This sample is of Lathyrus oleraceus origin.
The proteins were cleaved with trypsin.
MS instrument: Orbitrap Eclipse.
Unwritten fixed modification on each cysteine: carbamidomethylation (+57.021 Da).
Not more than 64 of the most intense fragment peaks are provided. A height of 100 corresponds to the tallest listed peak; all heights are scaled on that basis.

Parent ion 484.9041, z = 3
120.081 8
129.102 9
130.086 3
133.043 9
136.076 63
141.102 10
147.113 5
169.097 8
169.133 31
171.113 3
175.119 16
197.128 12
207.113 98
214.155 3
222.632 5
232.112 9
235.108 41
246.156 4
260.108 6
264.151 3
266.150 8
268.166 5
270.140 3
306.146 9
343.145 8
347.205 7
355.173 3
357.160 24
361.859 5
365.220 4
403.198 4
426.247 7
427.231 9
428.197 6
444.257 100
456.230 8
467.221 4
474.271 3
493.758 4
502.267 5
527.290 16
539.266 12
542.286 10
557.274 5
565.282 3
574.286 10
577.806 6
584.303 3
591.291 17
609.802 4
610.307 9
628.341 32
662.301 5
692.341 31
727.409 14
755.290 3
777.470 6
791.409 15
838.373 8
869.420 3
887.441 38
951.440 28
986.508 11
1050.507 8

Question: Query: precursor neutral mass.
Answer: First m/z − 1.00728, then × 3: 1451.690 Da.

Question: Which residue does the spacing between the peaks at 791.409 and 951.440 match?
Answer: A gap of 160.031 fits cysteine (C) with carbamidomethylation, residue mass 160.031.

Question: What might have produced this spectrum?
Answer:
1. AYAPVCVTM(+15.99)PTAR [high]

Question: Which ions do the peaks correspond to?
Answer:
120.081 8 none
129.102 9 none
130.086 3 none
133.043 9 immonium C(cam)
136.076 63 immonium Y
141.102 10 internal AP-28
147.113 5 none
169.097 8 internal AP
169.133 31 internal PV-28
171.113 3 none
175.119 16 y1
197.128 12 internal PV
207.113 98 a2
214.155 3 none
222.632 5 y4^2
232.112 9 internal VC-28
235.108 41 b2
246.156 4 y2
260.108 6 internal VC
264.151 3 none
266.150 8 none
268.166 5 internal APV
270.140 3 none
306.146 9 b3
343.145 8 none
347.205 7 y3
355.173 3 none
357.160 24 internal PVC
361.859 5 none
365.220 4 none
403.198 4 b4
426.247 7 y4-18
427.231 9 y4-17
428.197 6 internal APVC
444.257 100 y4
456.230 8 internal PVCV
467.221 4 y8-18^2
474.271 3 a5
493.758 4 none
502.267 5 b5
527.290 16 y5-64
539.266 12 none
542.286 10 y10-64^2
557.274 5 internal PVCVT
565.282 3 y10-18^2
574.286 10 y10^2
577.806 6 y11-64^2
584.303 3 none
591.291 17 y5
609.802 4 y11^2
610.307 9 none
628.341 32 y6-64
662.301 5 b6
692.341 31 y6
727.409 14 y7-64
755.290 3 none
777.470 6 none
791.409 15 y7
838.373 8 none
869.420 3 none
887.441 38 y8-64
951.440 28 y8
986.508 11 y9-64
1050.507 8 y9

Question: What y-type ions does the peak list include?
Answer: y1, y2, y3, y4, y5, y6, y7, y8, y9, y10 and y11.

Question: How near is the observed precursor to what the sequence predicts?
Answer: theoretical_mz=484.9040; error=+0.3 ppm.

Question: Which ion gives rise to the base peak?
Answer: Ion y4 is the peak at m/z 444.257: the last 4 residues (PTAR), charge 1+.